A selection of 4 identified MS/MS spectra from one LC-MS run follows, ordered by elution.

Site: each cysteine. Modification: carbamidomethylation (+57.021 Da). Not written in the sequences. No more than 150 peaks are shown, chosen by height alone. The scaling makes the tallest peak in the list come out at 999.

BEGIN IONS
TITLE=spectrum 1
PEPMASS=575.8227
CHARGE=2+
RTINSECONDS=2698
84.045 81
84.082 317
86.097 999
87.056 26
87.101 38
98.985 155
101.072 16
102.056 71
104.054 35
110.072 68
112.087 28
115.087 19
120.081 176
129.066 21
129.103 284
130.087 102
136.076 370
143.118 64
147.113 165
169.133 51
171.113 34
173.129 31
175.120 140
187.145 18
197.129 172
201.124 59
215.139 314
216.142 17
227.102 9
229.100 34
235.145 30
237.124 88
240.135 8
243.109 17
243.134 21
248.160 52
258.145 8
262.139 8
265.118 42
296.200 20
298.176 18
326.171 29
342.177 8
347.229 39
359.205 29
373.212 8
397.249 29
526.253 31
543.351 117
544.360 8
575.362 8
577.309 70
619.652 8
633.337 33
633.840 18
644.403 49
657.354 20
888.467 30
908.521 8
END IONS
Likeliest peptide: EITYTPVVTK [firm, 99%]
Ions assigned: 86.097 = imm(L/I), 136.076 = imm(Y), 84.082 = imm(K-NH3), 215.139 = a2, 129.103 = y1-H2O, 197.129 = int PV, 147.113 = y1, 543.351 = y5, 130.087 = y1-NH3, 237.124 = int TY-CO, 84.045 = imm(E-H2O), 102.056 = a1, 201.124 = int VT, 248.160 = y2, 169.133 = int PV-CO, 644.403 = y6, 265.118 = int TY, 347.229 = y3, 87.101 = imm(L/I) 13C, 173.129 = int VT-CO, 326.171 = b3-H2O, 243.134 = b2, 296.200 = int PVV, 298.176 = int TPV, 216.142 = a2 13C

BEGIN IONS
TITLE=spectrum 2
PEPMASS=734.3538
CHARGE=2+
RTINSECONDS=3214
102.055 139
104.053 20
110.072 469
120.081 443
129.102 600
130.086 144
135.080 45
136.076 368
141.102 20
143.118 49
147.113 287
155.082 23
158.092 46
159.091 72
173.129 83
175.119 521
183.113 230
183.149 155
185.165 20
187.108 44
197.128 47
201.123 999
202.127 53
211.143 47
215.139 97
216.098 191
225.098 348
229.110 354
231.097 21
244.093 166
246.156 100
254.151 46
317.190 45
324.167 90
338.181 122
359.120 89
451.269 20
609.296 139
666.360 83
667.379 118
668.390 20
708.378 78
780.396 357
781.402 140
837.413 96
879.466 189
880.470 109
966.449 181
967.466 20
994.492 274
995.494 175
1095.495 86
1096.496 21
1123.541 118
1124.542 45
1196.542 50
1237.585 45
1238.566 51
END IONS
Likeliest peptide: LSATEEEVYEAAR [firm, 99%]
Ions assigned: 201.123 = b2, 175.119 = y1, 136.076 = imm(Y), 183.113 = b2-H2O, 966.449 = y8, 609.296 = y5, 102.055 = imm(E), 246.156 = y2, 837.413 = y7, 1095.495 = y9, 173.129 = a2, 708.378 = y6, 202.127 = b2 13C, 1196.542 = y10, 158.092 = y1-NH3, 254.151 = b3-H2O, 317.190 = y3, 1096.496 = y9 13C

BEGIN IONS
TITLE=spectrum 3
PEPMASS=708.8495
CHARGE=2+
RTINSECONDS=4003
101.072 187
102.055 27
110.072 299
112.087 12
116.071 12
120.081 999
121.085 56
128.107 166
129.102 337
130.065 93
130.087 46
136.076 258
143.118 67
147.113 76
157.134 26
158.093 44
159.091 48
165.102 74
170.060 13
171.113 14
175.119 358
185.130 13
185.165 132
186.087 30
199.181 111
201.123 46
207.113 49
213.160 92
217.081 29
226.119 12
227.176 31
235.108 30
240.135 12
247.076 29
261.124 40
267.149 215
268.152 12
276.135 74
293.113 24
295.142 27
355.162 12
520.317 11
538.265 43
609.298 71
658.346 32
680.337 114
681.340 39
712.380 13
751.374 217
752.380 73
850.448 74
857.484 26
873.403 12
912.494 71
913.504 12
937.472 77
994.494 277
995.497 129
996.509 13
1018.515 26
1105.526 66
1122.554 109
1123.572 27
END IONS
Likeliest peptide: FFQGSVAAAFSER [firm, 99%]
Ions assigned: 120.081 = imm(F), 175.119 = y1, 994.494 = y10, 751.374 = y7, 267.149 = a2, 101.072 = imm(Q), 995.497 = y10 13C, 680.337 = y6, 1122.554 = y11, 937.472 = y9, 276.135 = int FQ, 850.448 = y8, 752.380 = y7 13C, 609.298 = y5, 143.118 = int VA-CO, 1105.526 = y11-NH3, 121.085 = imm(F) 13C, 207.113 = int FS-CO, 158.093 = y1-NH3, 538.265 = y4, 681.340 = y6 13C, 186.087 = int QG, 235.108 = int FS, 217.081 = int SE, 102.055 = imm(E), 295.142 = b2, 171.113 = int VA, 996.509 = y10 13C2, 112.087 = imm(R-NH3), 268.152 = a2 13C

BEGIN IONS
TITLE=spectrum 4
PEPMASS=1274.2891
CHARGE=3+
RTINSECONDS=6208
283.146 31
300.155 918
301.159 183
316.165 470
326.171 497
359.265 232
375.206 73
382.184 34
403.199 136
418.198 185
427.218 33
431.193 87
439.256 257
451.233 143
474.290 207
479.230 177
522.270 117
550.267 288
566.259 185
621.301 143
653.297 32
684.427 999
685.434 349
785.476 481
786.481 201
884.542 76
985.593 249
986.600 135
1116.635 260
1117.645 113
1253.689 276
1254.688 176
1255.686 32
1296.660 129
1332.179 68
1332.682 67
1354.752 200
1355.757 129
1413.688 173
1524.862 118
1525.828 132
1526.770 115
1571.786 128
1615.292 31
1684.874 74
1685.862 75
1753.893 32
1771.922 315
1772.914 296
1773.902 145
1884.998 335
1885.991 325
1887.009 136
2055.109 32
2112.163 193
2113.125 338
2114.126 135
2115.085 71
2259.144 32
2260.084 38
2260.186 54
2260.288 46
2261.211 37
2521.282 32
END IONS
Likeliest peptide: GIEMYSPAFYAACTFGGILSCGLTHMTVTPLDLVK [firm, 99%]
Ions assigned: 684.427 = y6, 300.155 = b3, 326.171 = int PLD, 785.476 = y7, 316.165 = int PAF, 685.434 = y6 13C, 1884.998 = y17, 1885.991 = y17 13C, 1771.922 = y16, 1772.914 = y16 13C, 550.267 = int PAFYA, 1253.689 = y11, 1116.635 = y10, 439.256 = int PLDL, 985.593 = y9, 359.265 = y3, 474.290 = y4, 786.481 = y7 13C, 1354.752 = y12, 301.159 = b3 13C, 479.230 = int PAFY, 1254.688 = y11 13C, 621.301 = int PAFYAA, 403.199 = a4, 1887.009 = y17 13C2, 986.600 = y9 13C, 1355.757 = y12 13C, 1524.862 = y14, 1117.645 = y10 13C, 431.193 = b4, 884.542 = y8, 1684.874 = y15, 427.218 = int TPLD, 1255.686 = y11 13C2, 1753.893 = y16-H2O, 2055.109 = y19

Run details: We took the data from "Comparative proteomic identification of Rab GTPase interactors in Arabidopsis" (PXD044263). The sample was obtained from Arabidopsis thaliana. Sample conditions: strain: Col-0; material: roots; treatment: naphthyl acetic acid; dose: 5 µM; time: 3 days after treatment (17 days growth); medium: 0.3x Murashige and Skoog, 1% sucrose, liquid; extract: anti-GFP co-immunoprecipitation of crosslinked microsomes. Digest: trypsin. Instrument for these spectra: Q Exactive.